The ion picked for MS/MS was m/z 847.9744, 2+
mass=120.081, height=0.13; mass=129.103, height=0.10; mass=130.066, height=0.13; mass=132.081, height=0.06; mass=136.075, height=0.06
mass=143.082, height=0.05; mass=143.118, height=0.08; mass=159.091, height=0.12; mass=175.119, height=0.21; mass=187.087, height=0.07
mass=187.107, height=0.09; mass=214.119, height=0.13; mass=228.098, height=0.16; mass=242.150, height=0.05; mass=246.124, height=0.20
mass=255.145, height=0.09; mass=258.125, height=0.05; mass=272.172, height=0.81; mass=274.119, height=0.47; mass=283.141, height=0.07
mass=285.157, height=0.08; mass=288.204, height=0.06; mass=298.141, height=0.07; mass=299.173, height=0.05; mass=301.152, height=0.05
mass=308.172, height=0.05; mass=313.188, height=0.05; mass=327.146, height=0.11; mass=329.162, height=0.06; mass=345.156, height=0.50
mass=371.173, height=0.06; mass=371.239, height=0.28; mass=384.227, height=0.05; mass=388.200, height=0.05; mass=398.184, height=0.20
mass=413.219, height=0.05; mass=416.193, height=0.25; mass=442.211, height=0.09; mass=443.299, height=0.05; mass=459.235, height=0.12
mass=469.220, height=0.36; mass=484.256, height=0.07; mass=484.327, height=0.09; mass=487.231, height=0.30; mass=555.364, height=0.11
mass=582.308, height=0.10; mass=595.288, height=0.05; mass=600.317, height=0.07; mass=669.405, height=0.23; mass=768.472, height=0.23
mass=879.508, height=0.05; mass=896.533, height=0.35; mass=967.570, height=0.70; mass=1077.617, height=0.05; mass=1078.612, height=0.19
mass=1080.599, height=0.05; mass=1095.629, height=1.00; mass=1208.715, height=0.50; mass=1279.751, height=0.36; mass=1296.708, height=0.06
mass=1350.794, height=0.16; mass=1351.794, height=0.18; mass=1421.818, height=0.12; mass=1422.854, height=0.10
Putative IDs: {"SWAAAIQAQVNALVPR": 0.99}
Mods: none | Chemical formula: C76H123N23O21 | Backbone bonds with an ion: 14 of 15 | Neutral mass: 1693.934 Da | Order taken from the database: S1-W2
Identified fragments: 143.082 is int(AA), 159.091 is immonium W, 175.119 is y1, 214.119 is int(VN), 242.150 is int(IQ), 246.124 is a2, 255.145 is y2-NH3, 258.125 is int(WA), 272.172 is y2, 274.119 is b2, 285.157 is int(VNA), 299.173 is int(AQV), 313.188 is int(AIQ), 327.146 is b3-H2O, 329.162 is int(WAA), 345.156 is b3, 371.239 is y3, 384.227 is int(AAIQ), 388.200 is a4, 398.184 is b4-H2O, 416.193 is b4, 459.235 is a5, 469.220 is b5-H2O, 484.327 is y4, 487.231 is b5, 555.364 is y5, 582.308 is b6-H2O, 600.317 is b6, 669.405 is y6, 768.472 is y7, 879.508 is y8-NH3, 896.533 is y8, 967.570 is y9, 1078.612 is y10-NH3, 1095.629 is y10, 1208.715 is y11, 1279.751 is y12, 1350.794 is y13, 1351.794 is y13+i, 1421.818 is y14

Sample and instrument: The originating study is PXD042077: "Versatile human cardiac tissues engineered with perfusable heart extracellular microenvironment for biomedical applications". The sample under study is from Sus scrofa domesticus. Enzyme used for proteolysis: trypsin. The spectra come from Q Exactive HF, and fragmentation was by HCD.